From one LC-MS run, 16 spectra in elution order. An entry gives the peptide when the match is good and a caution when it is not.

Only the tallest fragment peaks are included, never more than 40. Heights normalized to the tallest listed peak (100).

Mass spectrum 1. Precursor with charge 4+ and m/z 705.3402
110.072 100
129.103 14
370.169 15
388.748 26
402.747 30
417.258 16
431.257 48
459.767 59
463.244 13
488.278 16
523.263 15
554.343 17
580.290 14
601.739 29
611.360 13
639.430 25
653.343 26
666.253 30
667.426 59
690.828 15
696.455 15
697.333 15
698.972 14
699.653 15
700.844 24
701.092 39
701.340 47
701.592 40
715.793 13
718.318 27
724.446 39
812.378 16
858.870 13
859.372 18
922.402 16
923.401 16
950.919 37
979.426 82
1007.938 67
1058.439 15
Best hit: RVLGQLHGGPSSC(cam)SATGTNRSD(cam)QYGR [20%]; RVLGQLH(cam)GGPSSC(cam)SATGTNRSDQYGR [10%]; another sequence or form [70%]
Same sequence; the site is what is uncertain.
What each peak is, taking the likeliest candidate:
110.07	imm(H)
979.43	y18(2+)
1007.94	y19(2+)
459.77	b9(2+)
667.43	b6
431.26	b8(2+)
701.34	p-17(4+) M+1
701.59	p-17(4+) M+2
701.09	p-17(4+)
950.92	y17(2+)
402.75	b7(2+)
639.43	a6
700.84	p-18(4+)
859.37	y15(2+) M+1
554.34	b5
523.26	y4
858.87	y15(2+)

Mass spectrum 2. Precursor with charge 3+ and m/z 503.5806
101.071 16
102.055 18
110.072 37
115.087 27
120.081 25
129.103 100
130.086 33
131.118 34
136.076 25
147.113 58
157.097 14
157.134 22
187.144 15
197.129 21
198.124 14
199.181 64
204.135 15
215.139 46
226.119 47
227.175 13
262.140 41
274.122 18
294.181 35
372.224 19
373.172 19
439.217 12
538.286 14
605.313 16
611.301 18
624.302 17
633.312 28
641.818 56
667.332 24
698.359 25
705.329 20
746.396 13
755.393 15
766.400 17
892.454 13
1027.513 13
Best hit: VGGAEGTK(cam)LDDDFK [10%]; VGGAEGTKLDD(cam)DFK [10%]; VGGAEGTKLD(cam)DDFK [10%]; VGGAEGTKLDDD(cam)FK [10%]; another sequence or form [60%]
Same sequence; the site is what is uncertain.
What each peak is, taking the likeliest candidate:
129.10	a2
147.11	y1
294.18	y2
130.09	y1-17
120.08	imm(F)
705.33	y13(2+)
102.06	imm(E)
157.10	b2

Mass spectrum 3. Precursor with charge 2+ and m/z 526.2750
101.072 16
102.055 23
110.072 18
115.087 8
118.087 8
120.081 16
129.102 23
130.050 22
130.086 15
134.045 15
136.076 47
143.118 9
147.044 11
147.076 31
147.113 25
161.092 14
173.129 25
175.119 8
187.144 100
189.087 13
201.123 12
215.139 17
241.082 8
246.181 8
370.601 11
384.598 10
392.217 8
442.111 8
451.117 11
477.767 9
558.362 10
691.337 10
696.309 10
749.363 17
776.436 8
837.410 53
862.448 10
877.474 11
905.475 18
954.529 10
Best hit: TIYRELEQ [30%]; another sequence or form [70%]
What each peak is:
187.14	a2
837.41	y6
136.08	imm(Y)
147.08	y1
102.06	imm(E)
130.05	y1-17
905.48	b7
215.14	b2
101.07	imm(Q)
877.47	a7
776.44	b6

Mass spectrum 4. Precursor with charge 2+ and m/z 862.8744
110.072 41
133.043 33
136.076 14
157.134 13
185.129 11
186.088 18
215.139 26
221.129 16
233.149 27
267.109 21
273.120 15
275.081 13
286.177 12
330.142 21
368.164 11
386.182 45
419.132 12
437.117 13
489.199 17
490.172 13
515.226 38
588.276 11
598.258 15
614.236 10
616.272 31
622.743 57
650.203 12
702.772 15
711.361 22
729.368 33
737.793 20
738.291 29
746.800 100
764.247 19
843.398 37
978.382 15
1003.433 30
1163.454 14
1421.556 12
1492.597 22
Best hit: TFHETLNC(cam)C(cam)GSNALT [99%]
PTMs: carbamidomethylation on C8 and carbamidomethylation on C9 | Backbone bonds with an ion: 8 of 14 | From protein: CD81 antigen (Cd81, P35762) | Taxon: Mus musculus | Cleavage: one end was not made by the enzyme
What each peak is:
746.80	b13(2+)
386.18	b3
110.07	imm(H)
515.23	b4
843.40	b7
133.04	imm(C(cam))
616.27	b5
1003.43	b8
738.29	b13-17(2+)
233.15	y2
215.14	y2-18
1492.60	b13
267.11	internal HE
330.14	internal GSNA
737.79	b13-18(2+)
186.09	internal NA
221.13	a2
598.26	b5-18
702.77	b12-17(2+)
273.12	internal SNA
978.38	y9-18
1163.45	b9
157.13	internal AL-28
275.08	internal NC(cam)
1421.56	b12
286.18	y3-18
419.13	internal C(cam)GSN
185.13	internal AL
588.28	a5

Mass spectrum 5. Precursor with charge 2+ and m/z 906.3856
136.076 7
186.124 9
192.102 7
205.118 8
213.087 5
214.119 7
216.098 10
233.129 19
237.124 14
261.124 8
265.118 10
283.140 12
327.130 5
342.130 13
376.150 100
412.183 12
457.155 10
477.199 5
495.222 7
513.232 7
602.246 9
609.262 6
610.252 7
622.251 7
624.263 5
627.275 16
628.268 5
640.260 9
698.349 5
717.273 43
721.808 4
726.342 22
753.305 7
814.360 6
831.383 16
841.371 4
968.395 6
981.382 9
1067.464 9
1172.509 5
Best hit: YTPYDPEDPGQETNVS [85%]; another sequence or form [15%]
PTMs: none | Backbone bonds with an ion: 4 of 15 | Cleavage: one end was not made by the enzyme
What each peak is:
831.38	y8
237.12	a2
265.12	b2
981.38	b8
640.26	b5
205.12	y2
622.25	b5-18
136.08	imm(Y)
814.36	y8-17
1172.51	y11

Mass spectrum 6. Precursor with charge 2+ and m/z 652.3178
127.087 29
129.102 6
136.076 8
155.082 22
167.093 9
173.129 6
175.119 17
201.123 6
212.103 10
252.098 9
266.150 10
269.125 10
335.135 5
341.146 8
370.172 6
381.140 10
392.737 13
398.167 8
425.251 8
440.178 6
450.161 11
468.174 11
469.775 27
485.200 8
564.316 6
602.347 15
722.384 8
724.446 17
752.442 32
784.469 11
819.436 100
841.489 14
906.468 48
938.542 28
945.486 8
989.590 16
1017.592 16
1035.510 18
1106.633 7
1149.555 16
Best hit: GPNESPSAFLER [99%]
PTMs: none | Backbone bonds with an ion: 7 of 11 | Cleavage: one end was not made by the enzyme
What each peak is:
819.44	y7
906.47	y8
127.09	a2
155.08	b2
1035.51	y9
175.12	y1
1149.56	y10
468.17	b5-17
381.14	b4-17
212.10	internal PN
269.13	b3
252.10	b3-17
398.17	b4
485.20	b5
722.38	y6
341.15	internal PNE
564.32	y4
370.17	a4

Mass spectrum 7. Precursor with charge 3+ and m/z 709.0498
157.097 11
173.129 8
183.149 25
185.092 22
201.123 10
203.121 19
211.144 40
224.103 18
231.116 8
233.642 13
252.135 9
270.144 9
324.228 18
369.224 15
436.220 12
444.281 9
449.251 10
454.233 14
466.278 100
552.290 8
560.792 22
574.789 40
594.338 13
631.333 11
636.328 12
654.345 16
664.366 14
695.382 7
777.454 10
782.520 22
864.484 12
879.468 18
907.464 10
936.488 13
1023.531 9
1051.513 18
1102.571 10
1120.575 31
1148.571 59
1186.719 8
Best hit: LSPSPTAPILPS(fo)GPSTQPPPR [80%]; LSPSPTAPILPSGPS(fo)TQPPPR [10%]
Same sequence; the site is what is uncertain.
What each peak is, taking the likeliest candidate:
466.28	y4
1148.57	y11
574.79	y11(2+)
211.14	internal PI
183.15	internal PI-28
185.09	internal SP
324.23	internal PIL
1051.51	y10
879.47	y8
654.35	b7
369.22	y3
454.23	internal PSPTA
233.64	y4(2+)
594.34	y5
936.49	y9
864.48	b9
631.33	y12(2+)
157.10	internal SP-28
201.12	b2
449.25	y4-17
252.14	internal PTA-18
270.14	internal PTA
173.13	a2
695.38	y6

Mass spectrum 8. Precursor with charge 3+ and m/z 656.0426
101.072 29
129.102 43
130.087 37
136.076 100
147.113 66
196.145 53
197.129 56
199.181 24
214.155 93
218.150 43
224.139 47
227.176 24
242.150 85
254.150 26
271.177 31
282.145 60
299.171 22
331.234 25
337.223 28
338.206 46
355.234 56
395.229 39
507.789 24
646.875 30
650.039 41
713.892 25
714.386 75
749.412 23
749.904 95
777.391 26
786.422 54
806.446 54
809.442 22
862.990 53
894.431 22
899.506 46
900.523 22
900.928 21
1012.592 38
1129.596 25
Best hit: QLLLAGLQN(deam)AGRSPTNLAK [85%]; QLLLAGLQNAGRSPTN(deam)LAK [10%]
Same sequence; the site is what is uncertain.
PTMs: deamidation on N9 | Backbone bonds with an ion: 9 of 18
What each peak is, taking the likeliest candidate:
749.90	y15(2+)
214.16	a2
242.15	b2
714.39	y14(2+)
147.11	y1
355.23	b3
806.45	y16(2+)
862.99	y17(2+)
224.14	b2-18
338.21	b3-17
218.15	y2
129.10	y1-18
650.04	p-18(3+)
130.09	y1-17
101.07	a1
337.22	b3-18
331.23	y3
1129.60	y11
227.18	internal LL
199.18	internal LL-28
507.79	y10(2+)
299.17	internal GLQ
809.44	b16-18(2+)

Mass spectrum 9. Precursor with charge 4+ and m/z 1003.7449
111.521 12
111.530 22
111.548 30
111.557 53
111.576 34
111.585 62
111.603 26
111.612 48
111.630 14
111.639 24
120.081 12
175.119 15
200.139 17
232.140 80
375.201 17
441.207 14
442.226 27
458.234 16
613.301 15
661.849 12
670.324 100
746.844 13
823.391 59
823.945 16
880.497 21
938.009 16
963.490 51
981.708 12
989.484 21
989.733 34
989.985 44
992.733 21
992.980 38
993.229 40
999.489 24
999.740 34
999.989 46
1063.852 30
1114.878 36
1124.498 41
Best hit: (cam)-AVRGNDGRPTQLPNEVNSAFPLERPDWDYTTPEGR [25%]; AVRGND(cam)GRPTQLPNEVNSAFPLERPDWDYTTPEGR [5%]; another sequence or form [70%]
Same sequence; the site is what is uncertain.
What each peak is, taking the likeliest candidate:
670.32	b6
232.14	y2
823.39	y7
963.49	b26(3+)
999.99	p-17(4+) M+2
1124.50	y9
1114.88	y29(3+)
999.74	p-17(4+) M+1
1063.85	b28(3+)
442.23	b8(2+)
999.49	p-17(4+)
200.14	a2
458.23	y4
175.12	y1
441.21	y4-17
746.84	y12(2+)
661.85	b12(2+)
120.08	imm(F)

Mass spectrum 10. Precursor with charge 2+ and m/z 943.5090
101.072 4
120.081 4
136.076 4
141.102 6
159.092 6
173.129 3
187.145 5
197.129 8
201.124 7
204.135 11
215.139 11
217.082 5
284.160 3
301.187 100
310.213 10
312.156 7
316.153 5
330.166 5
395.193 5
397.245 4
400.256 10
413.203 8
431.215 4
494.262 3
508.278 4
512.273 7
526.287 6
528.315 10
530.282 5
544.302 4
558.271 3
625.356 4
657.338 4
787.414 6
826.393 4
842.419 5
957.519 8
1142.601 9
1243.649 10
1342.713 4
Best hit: LTLSEVTGQGK(fo)C(cam)LGAVPK [30%]; LTLSEVTGQGKC(cam)LGAVPK(fo) [5%]; another sequence or form [65%]
Same sequence; the site is what is uncertain.
What each peak is, taking the likeliest candidate:
215.14	b2
310.21	b3-18
1243.65	y12
1142.60	b11
957.52	y9
197.13	b2-18
312.16	internal LSE-18
526.29	b5-18
316.15	internal SEV
187.15	a2
330.17	internal LSE
625.36	b6-18
397.25	b4-18
431.22	internal TLSE
544.30	b5
101.07	imm(Q)
1342.71	y13

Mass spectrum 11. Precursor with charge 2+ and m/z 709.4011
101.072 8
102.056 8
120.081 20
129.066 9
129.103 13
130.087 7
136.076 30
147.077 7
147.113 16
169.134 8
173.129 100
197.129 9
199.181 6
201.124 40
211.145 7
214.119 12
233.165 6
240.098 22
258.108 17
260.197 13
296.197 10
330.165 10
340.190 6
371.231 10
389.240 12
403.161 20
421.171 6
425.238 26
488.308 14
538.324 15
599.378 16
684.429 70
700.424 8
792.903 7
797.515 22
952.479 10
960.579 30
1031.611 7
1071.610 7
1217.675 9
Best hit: VN(deam)TAAFLTPLELK [75%]; VTN(deam)AAFLTPLELK [10%]; another sequence or form [15%]
Two adjacent residues could be the other way round.
What each peak is, taking the likeliest candidate:
960.58	y8
120.08	imm(F)
599.38	y5
147.11	y1
260.20	y2
129.10	y1-18
389.24	y3
371.23	y3-18
102.06	imm(E)
700.42	y6
130.09	y1-17
1031.61	y9
340.19	internal PLE

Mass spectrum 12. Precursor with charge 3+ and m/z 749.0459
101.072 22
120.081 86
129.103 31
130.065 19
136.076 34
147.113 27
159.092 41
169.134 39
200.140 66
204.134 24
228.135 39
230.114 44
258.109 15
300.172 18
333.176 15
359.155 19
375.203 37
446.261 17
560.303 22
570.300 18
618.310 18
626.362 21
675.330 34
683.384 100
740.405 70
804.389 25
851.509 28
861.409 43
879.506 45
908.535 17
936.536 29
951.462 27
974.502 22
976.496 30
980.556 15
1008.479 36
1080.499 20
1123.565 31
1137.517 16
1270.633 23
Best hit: no peptide assigned

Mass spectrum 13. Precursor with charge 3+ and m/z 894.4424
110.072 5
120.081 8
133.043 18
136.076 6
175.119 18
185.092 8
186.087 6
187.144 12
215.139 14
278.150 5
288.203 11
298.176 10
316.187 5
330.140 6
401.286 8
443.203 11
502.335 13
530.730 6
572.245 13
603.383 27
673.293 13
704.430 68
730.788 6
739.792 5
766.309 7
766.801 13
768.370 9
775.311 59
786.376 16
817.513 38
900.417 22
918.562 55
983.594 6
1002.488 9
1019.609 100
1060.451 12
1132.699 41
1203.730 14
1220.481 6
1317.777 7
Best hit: (cam)-TFHETLNC(cam)C(cam)GSNALTTLTTTILR [40%]; TFH(cam)ETLNC(cam)C(cam)GSNALTTLTTTILR [30%]; another sequence or form [30%]
Same sequence; the site is what is uncertain.
What each peak is, taking the likeliest candidate:
1019.61	y9
704.43	y6
775.31	b13(2+)
918.56	y8
1132.70	y10
817.51	y7
603.38	y5
900.42	b7
175.12	y1
133.04	imm(C(cam))
786.38	b6
1203.73	y11
215.14	internal TL
673.29	b5
766.80	b13-17(2+)
502.34	y4
572.25	b4
187.14	internal TL-28
1060.45	b8
288.20	y2
443.20	b3
298.18	internal LTT-18
768.37	b6-18
120.08	imm(F)
401.29	y3
766.31	b13-18(2+)
1317.78	y12
530.73	b8(2+)
330.14	internal GSNA
730.79	b12-18(2+)
1220.48	b9
186.09	internal NA
278.15	a2
110.07	imm(H)
316.19	internal LTT
739.79	b12(2+)

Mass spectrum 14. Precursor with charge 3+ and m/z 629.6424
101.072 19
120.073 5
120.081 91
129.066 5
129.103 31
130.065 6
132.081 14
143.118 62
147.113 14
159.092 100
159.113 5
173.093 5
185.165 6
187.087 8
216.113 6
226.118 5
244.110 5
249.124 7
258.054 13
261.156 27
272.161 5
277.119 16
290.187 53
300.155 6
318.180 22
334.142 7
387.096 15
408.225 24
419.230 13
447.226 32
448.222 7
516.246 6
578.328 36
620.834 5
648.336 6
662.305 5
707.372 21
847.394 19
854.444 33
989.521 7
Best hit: (cam)-LFESQQGWFEGLFNK [70%]; another sequence or form [30%]
What each peak is:
159.09	imm(W)
120.08	imm(F)
143.12	a1
290.19	a2
578.33	y5
854.44	y7
447.23	b3
129.10	y1-18
261.16	y2
408.23	y3
318.18	b2
707.37	y6
847.39	b7
101.07	imm(Q)
277.12	internal FE
147.11	y1
419.23	a3
249.12	internal FE-28
334.14	internal FEG
300.16	internal EGL
216.11	internal GW-28
516.25	b4-18
244.11	internal GW
662.31	b5

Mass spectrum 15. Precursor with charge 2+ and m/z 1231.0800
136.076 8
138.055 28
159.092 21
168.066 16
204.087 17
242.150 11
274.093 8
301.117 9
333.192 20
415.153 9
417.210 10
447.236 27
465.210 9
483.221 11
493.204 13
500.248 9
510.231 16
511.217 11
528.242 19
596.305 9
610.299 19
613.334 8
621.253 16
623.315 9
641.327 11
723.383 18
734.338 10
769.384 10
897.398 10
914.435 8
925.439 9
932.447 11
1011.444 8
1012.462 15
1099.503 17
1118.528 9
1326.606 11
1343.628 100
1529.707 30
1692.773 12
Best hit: LGGN(deam)GQLQYWPFSSSDLYNWK [95%]
PTMs: deamidation on N4 | Backbone bonds with an ion: 11 of 20
What each peak is:
1343.63	y11
1529.71	y12
447.24	y3
159.09	imm(W)
333.19	y2
610.30	y4
528.24	b6
723.38	y5
1099.50	y9
621.25	internal PFSSSD
510.23	b6-18
1692.77	y13
641.33	b7
242.15	internal QL
1326.61	y11-17
511.22	b6-17
932.45	b9
769.38	b8
925.44	y7
623.32	b7-18
500.25	a6
1118.53	b10
301.12	internal N(deam)GQ
613.33	a7
136.08	imm(Y)
914.44	b9-18

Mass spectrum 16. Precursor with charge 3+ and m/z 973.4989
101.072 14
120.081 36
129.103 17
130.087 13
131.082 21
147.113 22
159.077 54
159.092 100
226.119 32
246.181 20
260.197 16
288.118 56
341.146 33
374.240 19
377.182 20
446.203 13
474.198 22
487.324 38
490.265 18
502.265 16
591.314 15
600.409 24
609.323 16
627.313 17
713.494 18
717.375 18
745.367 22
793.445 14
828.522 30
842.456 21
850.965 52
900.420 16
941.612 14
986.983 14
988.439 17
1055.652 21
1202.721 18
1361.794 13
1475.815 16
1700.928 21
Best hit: SAEWPTFGVGWPQDGTFNLDIILQVK [99%]
PTMs: none | Backbone bonds with an ion: 15 of 25 | Cleavage: one end was not made by the enzyme
What each peak is:
159.09	imm(W)
288.12	b3
159.08	b2
850.97	y15(2+)
487.32	y4
120.08	imm(F)
341.15	internal PQD
226.12	internal PQ
828.52	y7
600.41	y5
147.11	y1
474.20	b4
1055.65	y9
842.46	y15-17(2+)
131.08	a2
1700.93	y15
246.18	y2
374.24	y3
713.49	y6
1202.72	y10
129.10	y1-18
1475.82	y13
502.27	internal PTFGV
941.61	y8
101.07	imm(Q)
130.09	y1-17
446.20	a4

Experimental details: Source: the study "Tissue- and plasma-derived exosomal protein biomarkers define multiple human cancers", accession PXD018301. Species listed for the study: Homo sapiens and Mus musculus. Digestion: trypsin. Fragmentation method: HCD.